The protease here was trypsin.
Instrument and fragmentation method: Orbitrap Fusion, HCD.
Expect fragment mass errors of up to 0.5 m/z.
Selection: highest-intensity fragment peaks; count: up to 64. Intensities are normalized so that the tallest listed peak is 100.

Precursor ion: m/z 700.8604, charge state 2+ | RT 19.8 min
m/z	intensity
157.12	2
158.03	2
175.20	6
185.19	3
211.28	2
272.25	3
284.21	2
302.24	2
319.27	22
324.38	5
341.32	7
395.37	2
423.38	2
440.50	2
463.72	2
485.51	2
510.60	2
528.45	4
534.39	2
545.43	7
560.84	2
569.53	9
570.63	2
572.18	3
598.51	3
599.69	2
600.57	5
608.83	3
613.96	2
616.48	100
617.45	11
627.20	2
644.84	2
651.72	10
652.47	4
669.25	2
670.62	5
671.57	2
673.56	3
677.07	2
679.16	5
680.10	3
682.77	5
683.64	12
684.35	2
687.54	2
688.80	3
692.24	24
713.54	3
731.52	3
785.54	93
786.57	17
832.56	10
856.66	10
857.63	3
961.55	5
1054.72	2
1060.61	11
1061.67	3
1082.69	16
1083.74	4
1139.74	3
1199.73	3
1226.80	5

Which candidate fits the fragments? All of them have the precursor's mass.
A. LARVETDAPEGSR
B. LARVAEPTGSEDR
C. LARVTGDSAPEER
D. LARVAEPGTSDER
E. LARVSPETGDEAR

Selected: A, LARVETDAPEGSR. Series b and y, matched ions: 20 for A, 9 for B, 12 for C, 9 for D and 10 for E.

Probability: 0.99
Peaks accounted for:
* 616.48 = y6
* 785.54 = b7
* 692.24 = precursor-H2O²⁺
* 319.27 = y3
* 786.57 = b7 isotope
* 1082.69 = b10
* 617.45 = y6 isotope
* 1060.61 = y10
* 856.66 = b8
* 832.56 = y8
* 569.53 = b5
* 545.43 = y5
* 341.32 = b3
* 175.20 = y1
* 961.55 = y9
* 1226.80 = b12
* 324.38 = b3-NH3
* 670.62 = b6
* 1083.74 = b10 isotope
* 652.47 = b6-H2O
* 528.45 = y5-NH3
* 857.63 = b8 isotope
* 185.19 = b2
* 1139.74 = b11
* 1061.67 = y10 isotope
* 598.51 = y6-H2O
* 1199.73 = y11-NH3
* 731.52 = y7
* 713.54 = y7-H2O
* 570.63 = b5 isotope
* 671.57 = b6 isotope
* 423.38 = b4-NH3
* 440.50 = b4